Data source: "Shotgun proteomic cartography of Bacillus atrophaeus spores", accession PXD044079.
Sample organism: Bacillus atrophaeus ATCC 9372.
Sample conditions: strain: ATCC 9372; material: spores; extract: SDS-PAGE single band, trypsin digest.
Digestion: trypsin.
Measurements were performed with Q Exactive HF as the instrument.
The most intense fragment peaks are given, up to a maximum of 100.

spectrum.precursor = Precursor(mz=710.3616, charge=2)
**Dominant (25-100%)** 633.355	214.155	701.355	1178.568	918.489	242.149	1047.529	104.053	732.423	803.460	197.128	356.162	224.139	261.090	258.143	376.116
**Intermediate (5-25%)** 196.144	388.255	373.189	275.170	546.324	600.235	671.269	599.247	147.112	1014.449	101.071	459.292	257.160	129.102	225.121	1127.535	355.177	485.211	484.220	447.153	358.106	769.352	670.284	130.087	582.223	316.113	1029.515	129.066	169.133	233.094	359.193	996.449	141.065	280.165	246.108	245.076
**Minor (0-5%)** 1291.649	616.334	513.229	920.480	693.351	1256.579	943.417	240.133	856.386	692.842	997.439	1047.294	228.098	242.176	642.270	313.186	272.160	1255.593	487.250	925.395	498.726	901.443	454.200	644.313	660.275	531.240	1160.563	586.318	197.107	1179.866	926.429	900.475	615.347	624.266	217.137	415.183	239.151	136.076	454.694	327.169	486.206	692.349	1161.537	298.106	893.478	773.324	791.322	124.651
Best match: QLMEDAVSSALQK - 99%
Modifications: none; Calculated monoisotopic mass: 1418.7075 Da; Error: +0.8 ppm; Backbone bonds with an ion: 12 of 12; Source protein: Stage V sporulation protein AD (BATR1942_09985, A0ABM5LYG5); Position in protein: 57-69; Species: Bacillus atrophaeus
Explained peaks: 147.112: y1+, 275.170: y2+, 388.255: y3+, 459.292: y4+, 546.324: y5+, 633.355: y6+, 732.423: y7+, 803.460: y8+, 918.489: y9+, 1047.529: y10+, 1178.568: y11+, 1291.649: y12+, 242.149: b2+, 373.189: b3+, 129.102: y1-H2O+, 130.087: y1-NH3+, 257.160: y2-H2O+, 258.143: y2-NH3+, 615.347: y6-H2O+, 616.334: y6-NH3+, 900.475: y9-H2O+, 1029.515: y10-H2O+, 1160.563: y11-H2O+, 1161.537: y11-NH3+, 224.139: b2-H2O+, 225.121: b2-NH3+, 355.177: b3-H2O+, 356.162: b3-NH3+, 484.220: b4-H2O+, 599.247: b5-H2O+, 600.235: b5-NH3+, 670.284: b6-H2O+, 671.269: b6-NH3+, 769.352: b7-H2O+, 856.386: b8-H2O+, 943.417: b9-H2O+, 1014.449: b10-H2O+, 1127.535: b11-H2O+, 1255.593: b12-H2O+, 1256.579: b12-NH3+, 101.071: a1+, 214.155: a2+, 701.355: p-H2O++, 228.098: internal SSA-H2O, 233.094: internal ME-CO, 245.076: internal ED, 246.108: internal SSA, 261.090: internal ME, 272.160: internal SAL, 313.186: internal ALQ, 316.113: internal EDA, 358.106: internal MED-H2O, 359.193: internal SSAL, 376.116: internal MED, 415.183: internal EDAV, 447.153: internal MEDA, 104.053: Imm-M